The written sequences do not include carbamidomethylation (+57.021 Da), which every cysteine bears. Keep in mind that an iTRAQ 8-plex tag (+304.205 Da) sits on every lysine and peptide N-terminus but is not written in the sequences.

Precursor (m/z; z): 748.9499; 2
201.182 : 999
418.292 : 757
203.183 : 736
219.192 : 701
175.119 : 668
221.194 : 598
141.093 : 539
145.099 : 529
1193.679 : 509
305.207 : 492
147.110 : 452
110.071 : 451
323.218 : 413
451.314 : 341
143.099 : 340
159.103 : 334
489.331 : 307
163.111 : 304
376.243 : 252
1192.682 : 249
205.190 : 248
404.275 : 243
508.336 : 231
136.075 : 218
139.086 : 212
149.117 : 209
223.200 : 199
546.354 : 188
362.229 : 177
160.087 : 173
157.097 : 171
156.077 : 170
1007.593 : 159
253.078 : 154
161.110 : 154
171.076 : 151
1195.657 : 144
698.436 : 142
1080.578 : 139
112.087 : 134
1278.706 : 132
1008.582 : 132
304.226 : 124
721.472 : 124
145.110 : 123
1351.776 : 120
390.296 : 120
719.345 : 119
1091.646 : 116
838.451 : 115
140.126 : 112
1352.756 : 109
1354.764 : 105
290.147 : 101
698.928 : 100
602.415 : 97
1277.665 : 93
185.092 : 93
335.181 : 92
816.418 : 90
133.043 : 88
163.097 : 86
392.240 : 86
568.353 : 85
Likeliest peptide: LAGIGGTDGK
Confidence: very likely
Other contenders: -
Molecular formula: C51[13C]14H113N17[15N]2O20
Precursor error: +2.2 ppm
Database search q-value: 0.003
From protein: Septin (C7M84_019190, A0A3R7PEA4)
Location: 268-277
Taxon: Penaeus vannamei
Measured neutral mass: 1495.885 Da
Order taken from the database: G5-D8
Assigned peaks: {"390.296": "a1", "418.292": "b1", "451.314": "y1", "489.331": "b2", "508.336": "y2", "546.354": "b3", "698.436": "b5-H2O", "838.451": "y6"}

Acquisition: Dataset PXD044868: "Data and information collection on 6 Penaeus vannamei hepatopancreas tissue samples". Source organism: Penaeus vannamei. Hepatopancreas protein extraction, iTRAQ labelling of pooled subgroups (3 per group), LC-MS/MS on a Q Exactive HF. Sample conditions: material: hepatopancreas; treatment: white spot syndrome virus infection; time: 12 h post infection. Digestion protease: trypsin. Source instrument: Q Exactive HF.